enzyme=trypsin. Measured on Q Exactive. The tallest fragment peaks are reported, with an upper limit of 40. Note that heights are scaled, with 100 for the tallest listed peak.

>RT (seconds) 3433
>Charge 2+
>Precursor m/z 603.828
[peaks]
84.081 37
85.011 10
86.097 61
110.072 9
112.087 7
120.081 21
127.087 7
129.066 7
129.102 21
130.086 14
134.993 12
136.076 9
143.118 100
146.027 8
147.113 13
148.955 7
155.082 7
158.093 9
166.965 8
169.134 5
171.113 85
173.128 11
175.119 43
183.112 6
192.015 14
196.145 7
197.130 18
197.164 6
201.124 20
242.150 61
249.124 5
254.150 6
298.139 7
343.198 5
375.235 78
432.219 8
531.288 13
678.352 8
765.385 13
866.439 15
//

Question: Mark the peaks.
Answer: {"y1": 175.119, "y3": 432.219, "y4": 531.288, "y5": 678.352, "y6": 765.385, "y7": 866.439, "b2": 171.113, "b3": 242.150, "y1-NH3": 158.093, "a2": 143.118, "VT-CO internal": 173.128, "VT-H2O internal": 183.112, "VT internal": 201.124, "imm L/I": 86.097, "imm R-NH3": 112.087, "imm F": 120.081}

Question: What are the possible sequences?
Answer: GIAVTSFVQER
Reliability: 99%
Runners-up: none

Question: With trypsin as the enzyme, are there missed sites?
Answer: No.

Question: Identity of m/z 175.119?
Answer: The ion y1 gives the peak at m/z 175.119; it corresponds to the last residue (R), charge 1+.

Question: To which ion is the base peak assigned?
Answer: The peak at m/z 143.118 is the ion a2, which here means the first 2 residues (GI), charge 1+, minus CO.

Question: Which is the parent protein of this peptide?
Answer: Cof-like hydrolase family protein (BG04_2210, A0A0B6AHL2), residues 214 to 224.